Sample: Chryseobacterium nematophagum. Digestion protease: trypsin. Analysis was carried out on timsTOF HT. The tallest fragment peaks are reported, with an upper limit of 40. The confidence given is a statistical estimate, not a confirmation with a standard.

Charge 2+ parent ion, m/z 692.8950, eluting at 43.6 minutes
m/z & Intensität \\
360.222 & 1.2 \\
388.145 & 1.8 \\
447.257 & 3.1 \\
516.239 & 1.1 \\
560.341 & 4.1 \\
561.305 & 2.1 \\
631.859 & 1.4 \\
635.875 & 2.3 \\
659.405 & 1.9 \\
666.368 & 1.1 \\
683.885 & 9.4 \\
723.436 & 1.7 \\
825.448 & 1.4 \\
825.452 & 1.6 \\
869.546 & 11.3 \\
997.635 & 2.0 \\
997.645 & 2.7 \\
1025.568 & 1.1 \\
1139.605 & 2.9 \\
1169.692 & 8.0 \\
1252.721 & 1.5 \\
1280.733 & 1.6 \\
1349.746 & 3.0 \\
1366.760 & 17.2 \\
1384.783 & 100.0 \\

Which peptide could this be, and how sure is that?
NTGDKPLVLSNVK
Reliability: confident
Close rivals: n/a

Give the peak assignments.
360.22 = y3; 388.15 = b4; 447.26 = y4; 516.24 = b5; 560.34 = y5; 561.31 = b11-18^2; 635.88 = y12^2; 659.41 = y6; 683.89 = precursor-18^2; 825.45 = b8; 869.55 = y8; 997.65 = y9; 1025.57 = b10; 1139.61 = b11; 1169.69 = y11; 1252.72 = y12-18; 1384.78 = precursor

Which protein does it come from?
DUF1573 domain-containing protein (D1631_06725, A0A3M7TDI0), residues 48 to 60 (other genes whose proteins hold it: 1).

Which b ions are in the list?
b4, b5, b8, b10 and b11.